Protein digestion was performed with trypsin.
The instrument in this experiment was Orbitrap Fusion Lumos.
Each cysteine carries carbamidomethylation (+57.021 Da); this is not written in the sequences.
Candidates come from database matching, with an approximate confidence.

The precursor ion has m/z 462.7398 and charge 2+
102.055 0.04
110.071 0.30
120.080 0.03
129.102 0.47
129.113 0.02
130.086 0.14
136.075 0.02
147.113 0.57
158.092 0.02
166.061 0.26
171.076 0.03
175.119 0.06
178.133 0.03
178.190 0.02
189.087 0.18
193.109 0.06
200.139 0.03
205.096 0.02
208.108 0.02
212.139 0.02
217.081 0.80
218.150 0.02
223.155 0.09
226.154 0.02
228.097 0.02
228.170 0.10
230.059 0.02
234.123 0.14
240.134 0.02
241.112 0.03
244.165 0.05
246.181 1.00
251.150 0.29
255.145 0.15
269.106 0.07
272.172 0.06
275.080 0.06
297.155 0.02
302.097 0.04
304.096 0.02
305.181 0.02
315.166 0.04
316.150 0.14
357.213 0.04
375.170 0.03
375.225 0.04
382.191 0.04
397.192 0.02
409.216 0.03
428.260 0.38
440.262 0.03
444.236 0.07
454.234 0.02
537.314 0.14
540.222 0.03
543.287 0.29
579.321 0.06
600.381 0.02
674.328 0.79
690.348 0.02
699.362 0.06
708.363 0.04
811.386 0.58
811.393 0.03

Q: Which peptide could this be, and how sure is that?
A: IHMDGVPR
Assignment confidence: 0.99

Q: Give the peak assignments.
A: 110.071 imm. H, 129.113 imm. R, 158.092 y1-NH3, 175.119 y1, 223.155 a2, 251.150 b2, 255.145 y2-NH3, 272.172 y2, 304.096 internal MDG, 382.191 b3, 397.192 y7-H2O 2+, 428.260 y4, 543.287 y5, 674.328 y6, 811.386 y7

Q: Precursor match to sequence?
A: That is an error of +0.4 ppm, since the calculated m/z is 462.7396.

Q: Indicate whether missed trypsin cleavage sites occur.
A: No, none.

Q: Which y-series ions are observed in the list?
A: y1, y2, y4, y5, y6 and y7.

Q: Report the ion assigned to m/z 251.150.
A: The peak at m/z 251.150 is b2: the first 2 residues (IH), charge 1+.